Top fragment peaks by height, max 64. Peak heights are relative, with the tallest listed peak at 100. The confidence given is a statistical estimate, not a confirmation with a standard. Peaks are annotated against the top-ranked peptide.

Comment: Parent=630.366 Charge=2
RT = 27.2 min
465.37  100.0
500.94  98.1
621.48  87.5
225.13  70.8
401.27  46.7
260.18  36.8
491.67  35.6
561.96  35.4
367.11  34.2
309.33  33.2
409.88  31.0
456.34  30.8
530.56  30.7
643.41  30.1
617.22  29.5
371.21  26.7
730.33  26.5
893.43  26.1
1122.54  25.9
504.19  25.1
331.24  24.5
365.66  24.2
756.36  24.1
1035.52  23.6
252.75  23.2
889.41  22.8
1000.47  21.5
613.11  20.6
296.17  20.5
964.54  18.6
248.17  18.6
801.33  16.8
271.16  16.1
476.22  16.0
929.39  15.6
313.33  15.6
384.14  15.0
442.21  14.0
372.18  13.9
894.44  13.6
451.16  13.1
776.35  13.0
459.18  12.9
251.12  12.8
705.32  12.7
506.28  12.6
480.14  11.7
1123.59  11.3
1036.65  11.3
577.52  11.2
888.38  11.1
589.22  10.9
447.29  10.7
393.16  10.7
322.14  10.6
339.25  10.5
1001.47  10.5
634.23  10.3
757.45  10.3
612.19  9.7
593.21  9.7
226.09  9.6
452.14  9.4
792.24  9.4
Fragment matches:
- b2, 225.13
- y2, 260.18
- b3, 296.17
- b6^2+, 309.33
- y6^2+, 322.14
- y3, 331.24
- a4, 339.25
- b4, 367.11
- b8^2+, 401.27
- y4-NH3, 442.21
- y8^2+, 447.29
- y4, 459.18
- b9^2+, 465.37
- a5, 476.22
- b10^2+, 500.94
- b5, 504.19
- y5, 530.56
- y11^2+, 561.96
- b6, 617.22
- precursor-H2O^2+, 621.48
- y6, 643.41
- b7, 730.33
- y7, 756.36
- y7 iso1, 757.45
- b8, 801.33
- y8, 893.43
- y8 iso1, 894.44
- b9, 929.39
- y9, 964.54
- b10, 1000.47
- b10 iso1, 1001.47
- y10, 1035.52
- y10 iso1, 1036.65
- y11, 1122.54
- y11 iso1, 1123.59
Possible sequences:
#1 HSAAHLLAQAIK (confidence 99%)
Modified residues: none
Monoisotopic mass: 1258.7146 Da
Bonds covered: 10 of 11
From protein: Threonine--tRNA ligase 1 (thrS, P18255)
Taxon: Bacillus subtilis

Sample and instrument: The sample is from Bacillus subtilis subsp. subtilis NCIB 3610 = ATCC 6051 = DSM 10. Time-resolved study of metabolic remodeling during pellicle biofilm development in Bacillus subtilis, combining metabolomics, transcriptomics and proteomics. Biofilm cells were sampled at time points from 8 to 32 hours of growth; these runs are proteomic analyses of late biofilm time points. Enzyme: trypsin. MS2 fragmentation method: HCD. Expect fragment mass errors of up to 0.5 m/z.